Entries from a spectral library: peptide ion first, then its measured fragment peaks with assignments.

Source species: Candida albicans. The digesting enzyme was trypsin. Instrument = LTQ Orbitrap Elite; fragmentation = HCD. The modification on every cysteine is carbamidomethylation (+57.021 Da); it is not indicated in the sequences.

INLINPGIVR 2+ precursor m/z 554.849
102.056,8
110.072,14
120.082,43
129.103,22
130.087,11
136.077,49
144.082,36
147.114,20
159.093,9
171.093,8
171.114,14 "int(GI)"
175.120,26 "y1"
183.114,30
183.150,17
199.109,10
199.182,13
200.141,22 "a2"
211.109,15 "b2-NH3"
211.145,12
228.136,100 "b2"
249.125,8
294.182,12
296.198,13
312.194,10
341.220,32 "b3"
409.284,9
524.322,8 "y5-NH3"
541.349,46 "y5"
617.345,8
638.367,8 "y6-NH3"
655.393,62 "y6"
688.383,18
716.398,10
768.477,45 "y7"
801.467,14
817.445,14
838.415,9
881.563,29 "y8"
914.554,8
995.606,14 "y9"
How sure: confident

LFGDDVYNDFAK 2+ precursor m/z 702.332
103.055,2
110.072,2
120.082,100 "F immonium"
129.103,5 "y1-H2O"
130.087,4 "y1-NH3"
136.076,7 "Y immonium"
147.114,6 "y1"
173.057,2 "int(GD)"
175.120,2
177.104,2 "int(FG-CO)"
187.108,2
205.098,4 "int(FG)"
218.151,6 "y2"
230.079,2 "int(ND)"
233.166,61 "a2"
261.161,11 "b2"
278.116,2 "int(YN)"
288.084,7 "int(GDD)"
306.161,4
318.183,2 "b3"
320.126,4 "int(FGD)"
341.149,2
359.160,4
365.221,9 "y3"
377.148,2 "int(NDF)"
387.154,4 "int(GDDV)"
393.143,6 "int(YND)"
435.153,6 "int(FGDD)"
480.249,6 "y4"
506.232,3
550.219,2
577.271,2 "y5-NH3"
594.293,10 "y5"
757.355,16 "y6"
856.426,6 "y7"
971.451,6 "y8"
1086.477,4 "y9"
1126.481,2 "y10-NH3"
1143.502,24 "y10"
1290.575,5 "y11"
How sure: confident

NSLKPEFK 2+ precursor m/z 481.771
110.072,57
115.051,7
120.082,31 "F immonium"
129.067,7
129.103,100 "y1-H2O"
130.087,33 "y1-NH3"
136.077,37
147.114,47 "y1"
157.062,13
173.130,15
174.089,25 "a2"
175.120,10
184.073,7 "b2-H2O"
199.110,7 "int(PE-CO)"
202.083,23 "b2"
218.151,14
223.157,10
227.104,21 "int(PE)"
234.124,9
235.157,24
251.151,7
263.152,18
276.171,6 "y2-H2O"
294.183,53 "y2"
297.158,8 "b3-H2O"
312.180,12
315.169,11 "b3"
355.198,7 "int(KPE)"
374.173,17 "int(PEF)"
405.215,6 "y3-H2O"
424.750,14 "y7 2+"
484.290,10
502.270,11 "y4-H2O"
514.210,6
520.280,67 "y4"
599.318,18
648.376,20 "y5"
710.348,8
761.466,10 "y6"
767.389,6
How sure: confident